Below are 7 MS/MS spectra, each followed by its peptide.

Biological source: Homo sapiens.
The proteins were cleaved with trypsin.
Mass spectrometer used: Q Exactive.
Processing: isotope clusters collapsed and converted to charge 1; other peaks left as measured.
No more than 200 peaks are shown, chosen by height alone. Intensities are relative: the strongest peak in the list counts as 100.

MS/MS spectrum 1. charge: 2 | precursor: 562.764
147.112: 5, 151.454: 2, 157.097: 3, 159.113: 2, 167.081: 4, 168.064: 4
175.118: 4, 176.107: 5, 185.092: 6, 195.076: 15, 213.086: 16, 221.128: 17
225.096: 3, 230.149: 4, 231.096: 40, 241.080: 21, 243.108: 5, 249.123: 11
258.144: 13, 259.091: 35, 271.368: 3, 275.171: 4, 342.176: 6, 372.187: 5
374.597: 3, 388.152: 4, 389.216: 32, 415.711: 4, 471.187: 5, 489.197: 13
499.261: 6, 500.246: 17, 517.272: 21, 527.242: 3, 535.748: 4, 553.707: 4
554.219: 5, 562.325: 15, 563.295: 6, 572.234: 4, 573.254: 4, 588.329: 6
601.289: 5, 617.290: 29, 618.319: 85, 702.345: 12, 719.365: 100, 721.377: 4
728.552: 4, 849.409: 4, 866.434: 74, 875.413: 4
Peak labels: y1 (147.11), y2 (275.17), y3 (389.22), y4 (517.27), y5 (618.32), y6 (719.37), y7 (866.43), b2 (259.09), y2-17 (258.14), y3-17 (372.19), y4-18 (499.26), y4-17 (500.25), y5-17 (601.29), y6-17 (702.35), y7-17 (849.41), b2-18 (241.08), b3-18 (388.15), b4-18 (489.20), a2 (231.10), int. FT-28 (221.13), int. QN (243.11), int. FT (249.12)
Interpretation: EEFTTQNQK
Confidence: confident

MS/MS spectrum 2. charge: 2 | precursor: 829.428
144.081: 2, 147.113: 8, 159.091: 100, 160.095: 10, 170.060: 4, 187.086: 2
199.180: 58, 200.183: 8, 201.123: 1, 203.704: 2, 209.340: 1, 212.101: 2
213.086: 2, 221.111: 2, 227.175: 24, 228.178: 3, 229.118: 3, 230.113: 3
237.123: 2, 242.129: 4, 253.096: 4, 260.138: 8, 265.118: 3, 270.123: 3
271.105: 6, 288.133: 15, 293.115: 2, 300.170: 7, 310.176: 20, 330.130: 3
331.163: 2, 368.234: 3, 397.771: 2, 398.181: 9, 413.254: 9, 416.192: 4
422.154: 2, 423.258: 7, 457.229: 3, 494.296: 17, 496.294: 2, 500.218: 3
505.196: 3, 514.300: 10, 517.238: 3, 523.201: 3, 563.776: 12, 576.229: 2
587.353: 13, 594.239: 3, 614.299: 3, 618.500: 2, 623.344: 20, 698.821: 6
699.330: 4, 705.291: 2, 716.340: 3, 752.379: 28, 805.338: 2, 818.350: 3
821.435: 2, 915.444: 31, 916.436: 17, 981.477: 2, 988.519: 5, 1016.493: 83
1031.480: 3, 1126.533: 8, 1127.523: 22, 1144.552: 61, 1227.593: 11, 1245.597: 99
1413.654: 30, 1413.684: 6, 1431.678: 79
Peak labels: y1 (147.11), y2 (310.18), y3 (423.26), y4 (494.30), y5 (623.34), y6 (752.38), y7 (915.44), y8 (1016.49), y9 (1144.55), y10 (1245.60), y11 (1431.68), y11^2+ (716.34), b2 (227.18), b3 (413.25), b4 (514.30), y9-18 (1126.53), y9-17 (1127.52), y9-18^2+ (563.78), y10-18 (1227.59), y10-18^2+ (614.30), y11-18 (1413.65), b4-18 (496.29), a2 (199.18), int. TQ-18 (212.10), int. TQ (230.11), int. TY-28 (237.12), int. WT-28 (260.14), int. TY (265.12), int. WT-18 (270.12), int. WT (288.13), int. YE (293.12), int. IW (300.17), int. EEA (330.13), int. TQT (331.16), int. WTQ-18 (398.18), int. WTQ (416.19), int. YEE (422.15), int. WTQT (517.24), int. TYEE (523.20), Imm-W (159.09), Imm-W isotope (160.10), a2 isotope (200.18), b2 isotope (228.18)
Interpretation: LIWTQTYEEALYK
Confidence: confident

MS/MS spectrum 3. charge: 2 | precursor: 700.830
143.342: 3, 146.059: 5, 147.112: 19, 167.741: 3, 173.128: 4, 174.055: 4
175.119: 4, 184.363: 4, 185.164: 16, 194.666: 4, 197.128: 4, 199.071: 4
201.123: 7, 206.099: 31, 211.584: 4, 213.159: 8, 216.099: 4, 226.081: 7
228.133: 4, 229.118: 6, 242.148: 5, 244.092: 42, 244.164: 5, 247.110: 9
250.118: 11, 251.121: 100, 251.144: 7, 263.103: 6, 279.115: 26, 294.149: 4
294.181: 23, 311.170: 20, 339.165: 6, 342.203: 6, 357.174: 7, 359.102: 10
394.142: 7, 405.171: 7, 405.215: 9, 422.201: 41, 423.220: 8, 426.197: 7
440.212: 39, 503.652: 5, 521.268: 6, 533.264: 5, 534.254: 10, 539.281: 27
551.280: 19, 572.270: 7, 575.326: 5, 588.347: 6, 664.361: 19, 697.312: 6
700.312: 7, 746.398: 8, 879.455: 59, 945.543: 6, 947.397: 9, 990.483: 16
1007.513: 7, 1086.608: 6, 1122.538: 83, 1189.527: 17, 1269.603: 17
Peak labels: y1 (147.11), y2 (294.18), y3 (423.22), y4 (551.28), y5 (664.36), y7 (879.46), y8 (1007.51), y9 (1122.54), y10 (1269.60), b2 (279.12), b3 (394.14), y3-18 (405.22), y4-18 (533.26), y4-17 (534.25), y8-17 (990.48), a2 (251.12), int. QS (216.10), int. QI (242.15), int. DQ (244.09), int. FD (263.10)
Interpretation: MFDQSQIQEFK
Confidence: confident

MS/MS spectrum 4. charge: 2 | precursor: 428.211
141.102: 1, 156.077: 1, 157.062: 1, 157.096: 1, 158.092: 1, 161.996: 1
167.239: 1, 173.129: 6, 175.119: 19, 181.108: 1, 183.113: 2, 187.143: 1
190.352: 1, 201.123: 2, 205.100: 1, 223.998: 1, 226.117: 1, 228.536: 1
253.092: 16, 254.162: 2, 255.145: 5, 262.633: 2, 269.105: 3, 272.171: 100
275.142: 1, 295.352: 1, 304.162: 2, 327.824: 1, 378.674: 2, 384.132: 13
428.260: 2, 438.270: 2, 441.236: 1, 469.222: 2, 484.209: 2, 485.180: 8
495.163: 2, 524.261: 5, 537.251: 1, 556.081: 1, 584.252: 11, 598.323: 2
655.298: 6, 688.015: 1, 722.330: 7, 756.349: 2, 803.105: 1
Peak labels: y1 (175.12), y2 (272.17), y4 (524.26), y4^2+ (262.63), y5 (655.30), y6 (756.35), y6^2+ (378.67), b2 (201.12), b4 (469.22), b5 (584.25), y1-17 (158.09), y2-18 (254.16), y2-17 (255.15), b2-18 (183.11), a2 (173.13), int. HD (253.09), int. MH (269.11), int. MHD (384.13), int. TMHD (485.18)
Interpretation: VTMHDPR
Confidence: confident

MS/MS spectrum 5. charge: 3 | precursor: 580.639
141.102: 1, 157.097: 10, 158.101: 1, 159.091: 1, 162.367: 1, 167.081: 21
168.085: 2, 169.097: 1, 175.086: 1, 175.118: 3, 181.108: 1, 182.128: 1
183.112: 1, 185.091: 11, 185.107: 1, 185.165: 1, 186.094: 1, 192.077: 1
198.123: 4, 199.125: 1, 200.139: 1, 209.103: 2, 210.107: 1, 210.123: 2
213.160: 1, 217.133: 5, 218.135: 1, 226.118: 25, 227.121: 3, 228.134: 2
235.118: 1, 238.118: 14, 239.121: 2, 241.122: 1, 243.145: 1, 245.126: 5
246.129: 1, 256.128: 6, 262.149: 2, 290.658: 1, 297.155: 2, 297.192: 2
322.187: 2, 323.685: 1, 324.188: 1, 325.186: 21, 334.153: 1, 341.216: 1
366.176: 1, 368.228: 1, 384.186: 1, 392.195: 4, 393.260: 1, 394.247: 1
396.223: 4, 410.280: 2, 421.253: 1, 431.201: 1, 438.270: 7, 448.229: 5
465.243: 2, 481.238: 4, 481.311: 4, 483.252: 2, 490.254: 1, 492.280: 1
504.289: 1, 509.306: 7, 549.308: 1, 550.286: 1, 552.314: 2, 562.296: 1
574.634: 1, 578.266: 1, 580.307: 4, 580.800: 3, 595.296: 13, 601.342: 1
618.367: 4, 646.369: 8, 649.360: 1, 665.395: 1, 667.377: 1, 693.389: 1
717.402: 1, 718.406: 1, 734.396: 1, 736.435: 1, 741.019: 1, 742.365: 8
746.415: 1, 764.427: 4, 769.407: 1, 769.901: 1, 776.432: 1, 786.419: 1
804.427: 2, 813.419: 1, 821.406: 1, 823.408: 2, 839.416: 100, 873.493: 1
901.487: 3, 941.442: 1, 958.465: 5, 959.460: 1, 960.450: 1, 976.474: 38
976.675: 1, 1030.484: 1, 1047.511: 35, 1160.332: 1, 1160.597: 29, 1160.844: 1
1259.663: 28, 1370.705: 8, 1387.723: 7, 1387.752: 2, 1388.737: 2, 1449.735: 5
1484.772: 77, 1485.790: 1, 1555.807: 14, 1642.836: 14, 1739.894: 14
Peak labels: y1 (175.12), y2 (262.15), y3 (448.23), y4 (595.30), y5 (742.37), y6 (839.42), y7 (976.47), y8 (1047.51), y9 (1160.60), y10 (1259.66), y11 (1387.72), y12 (1484.77), y13 (1555.81), y14 (1642.84), b2 (185.09), b3 (256.13), b5 (481.24), b7 (693.39), b8 (764.43), b9 (901.49), y2-17 (245.13), y3-17 (431.20), y4-17 (578.27), y6-18 (821.41), y7-18 (958.47), y8-17 (1030.48), y11-17 (1370.71), y13-18^2+ (769.41), y13-17^2+ (769.90), y14-17^2+ (813.42), b2-18 (167.08), b3-18 (238.12), b6-18 (562.30), b8-18 (746.42), a2 (157.10), a3 (228.13), a7 (665.40), a8 (736.44), a9 (873.49), p-18^3+ (574.63), p (1739.89), int. AP-28 (141.10), int. AP (169.10), int. AH-28 (181.11), int. VL-28 (185.17), int. PQ-28 (198.12), int. AH (209.10), int. VL (213.16), int. PQ (226.12), int. HP (235.12), int. APQ (297.16), int. LAH (322.19), int. PQV (325.19), int. FW (334.15), int. QVL (341.22), int. SAPQ (384.19), int. PFF (392.20), int. APQV (396.22), int. VLAH (421.25), int. PQVL (438.27), int. PQVLA (509.31), int. PQVLAH (646.37), Imm-W (159.09), a2 isotope (158.10), b2-18 isotope (168.09), b2 isotope (186.09), int. PQ-28 isotope (199.13), int. AH isotope (210.11), int. PQ isotope (227.12), b3-18 isotope (239.12), y2-17 isotope (246.13), y7-18 isotope (959.46), y11 isotope (1388.74)
Interpretation: PSAPQVLAHPFFWSR
Confidence: confident

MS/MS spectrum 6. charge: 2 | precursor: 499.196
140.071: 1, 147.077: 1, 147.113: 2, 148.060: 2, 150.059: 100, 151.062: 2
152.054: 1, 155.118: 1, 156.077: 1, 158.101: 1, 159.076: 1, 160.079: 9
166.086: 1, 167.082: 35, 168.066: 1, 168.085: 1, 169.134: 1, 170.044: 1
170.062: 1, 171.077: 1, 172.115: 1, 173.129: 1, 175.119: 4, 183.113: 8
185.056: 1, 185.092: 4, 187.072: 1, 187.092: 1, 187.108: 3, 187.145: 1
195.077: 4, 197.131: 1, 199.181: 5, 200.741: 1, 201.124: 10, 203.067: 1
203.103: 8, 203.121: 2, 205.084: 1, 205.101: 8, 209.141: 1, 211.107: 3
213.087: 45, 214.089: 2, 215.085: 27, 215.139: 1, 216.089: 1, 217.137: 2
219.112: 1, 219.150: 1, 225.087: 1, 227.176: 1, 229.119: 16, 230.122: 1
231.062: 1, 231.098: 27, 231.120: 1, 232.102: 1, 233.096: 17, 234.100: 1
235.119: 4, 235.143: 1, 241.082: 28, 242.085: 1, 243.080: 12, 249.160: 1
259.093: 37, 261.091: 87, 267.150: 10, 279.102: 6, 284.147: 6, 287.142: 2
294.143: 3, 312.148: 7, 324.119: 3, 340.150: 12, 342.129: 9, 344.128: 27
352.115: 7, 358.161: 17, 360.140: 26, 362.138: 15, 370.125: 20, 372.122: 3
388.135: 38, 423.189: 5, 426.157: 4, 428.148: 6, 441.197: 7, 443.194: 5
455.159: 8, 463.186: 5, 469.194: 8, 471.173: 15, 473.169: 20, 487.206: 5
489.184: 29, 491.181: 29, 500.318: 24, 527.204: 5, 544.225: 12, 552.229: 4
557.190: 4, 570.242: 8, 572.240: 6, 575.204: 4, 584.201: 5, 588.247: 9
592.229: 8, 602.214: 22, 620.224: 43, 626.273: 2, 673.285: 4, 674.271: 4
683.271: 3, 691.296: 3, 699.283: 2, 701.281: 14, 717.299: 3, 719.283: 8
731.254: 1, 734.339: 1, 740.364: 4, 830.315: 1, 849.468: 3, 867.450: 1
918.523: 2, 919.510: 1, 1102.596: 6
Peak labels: y1 (150.06), y2 (279.10), b2 (233.10), b3 (362.14), b4 (491.18), b5 (620.22), y2-18 (261.09), b2-18 (215.09), b3-18 (344.13), b4-18 (473.17), b5-18 (602.21), b6-18 (701.28), b7-18 (830.32), a2 (205.10), a4 (463.19), a5 (592.23), int. EEV-18 (340.15), int. TEE-18 (342.13), int. EEV (358.16), int. TEE (360.14), int. EEE-18 (370.13), int. EEE (388.14), int. EEEV (487.21), int. TEEE (489.18), y1 isotope (151.06), b2-18 isotope (216.09), b2 isotope (234.10)
Interpretation: MTEEEVEM
Confidence: confident

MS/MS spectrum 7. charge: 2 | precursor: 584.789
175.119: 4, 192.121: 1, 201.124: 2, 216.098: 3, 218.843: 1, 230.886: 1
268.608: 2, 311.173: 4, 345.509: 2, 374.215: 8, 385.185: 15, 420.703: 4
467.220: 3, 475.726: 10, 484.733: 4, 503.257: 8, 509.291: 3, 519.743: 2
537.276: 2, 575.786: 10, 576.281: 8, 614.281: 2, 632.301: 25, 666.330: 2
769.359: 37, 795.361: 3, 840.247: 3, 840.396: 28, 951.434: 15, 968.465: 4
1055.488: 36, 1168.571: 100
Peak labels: y1 (175.12), y3 (374.22), y4 (503.26), y5 (632.30), y6 (769.36), y6^2+ (385.19), y7 (840.40), y7^2+ (420.70), y8 (968.47), y8^2+ (484.73), y9 (1055.49), b2 (201.12), b5 (537.28), b6 (666.33), b7 (795.36), y8-17 (951.43), y8-18^2+ (475.73), b3-18 (311.17), p-18^2+ (575.79), p (1168.57), int. SQ (216.10)
Interpretation: LSQAHEEAQR
Confidence: confident